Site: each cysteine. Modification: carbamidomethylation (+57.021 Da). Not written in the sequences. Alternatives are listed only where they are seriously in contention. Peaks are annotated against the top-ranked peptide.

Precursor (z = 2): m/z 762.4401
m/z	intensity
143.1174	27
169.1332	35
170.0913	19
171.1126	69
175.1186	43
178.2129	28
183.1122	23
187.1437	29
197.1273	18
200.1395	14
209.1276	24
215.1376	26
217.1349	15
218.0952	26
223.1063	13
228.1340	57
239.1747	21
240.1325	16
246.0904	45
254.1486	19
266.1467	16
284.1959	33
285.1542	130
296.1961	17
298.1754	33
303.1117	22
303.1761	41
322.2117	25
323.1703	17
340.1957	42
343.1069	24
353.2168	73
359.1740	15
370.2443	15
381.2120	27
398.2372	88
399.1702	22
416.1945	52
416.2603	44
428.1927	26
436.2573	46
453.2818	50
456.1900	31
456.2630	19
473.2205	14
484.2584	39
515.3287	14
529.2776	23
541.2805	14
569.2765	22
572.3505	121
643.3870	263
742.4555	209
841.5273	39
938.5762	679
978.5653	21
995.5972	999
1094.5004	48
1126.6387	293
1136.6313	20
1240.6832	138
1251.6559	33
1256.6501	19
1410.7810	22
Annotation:
  175.1186 y1
  303.1761 y3
  416.2603 y4
  515.3287 y5
  572.3505 y6
  643.3870 y7
  742.4555 y8
  841.5273 y9
  938.5762 y10
  995.5972 y11
  1126.6387 y12
  1240.6832 y13
  1410.7810 y15
  171.1126 b2
  284.1959 b3
  398.2372 b4
  529.2776 b5
  978.5653 y11-NH3
  381.2120 b4-NH3
  569.2765 b6-NH3
  143.1174 a2
  370.2443 a4
  169.1332 int PV-CO
  197.1273 int PV
  200.1395 int LN-CO
  218.0952 int NM-CO
  228.1340 int LN
  246.0904 int NM
  254.1486 int GPV
  285.1542 int GLN
  296.1961 int PVV
  303.1117 int NMG
  353.2168 int GPVV
  359.1740 int LNM
  416.1945 int GLNM
Putative IDs:
1) IGLNMGPVVAGVIGAR (confidence 99%)
Chemical formula: C67H118N20O18S
Precursor error: +0.2 ppm
Explained intensity: 83%
Bonds covered: 14 of 15
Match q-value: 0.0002

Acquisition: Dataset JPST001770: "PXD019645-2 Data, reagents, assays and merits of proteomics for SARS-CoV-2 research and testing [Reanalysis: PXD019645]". Enzymatic digestion was performed using trypsin. Spectra were acquired on Orbitrap Fusion Lumos.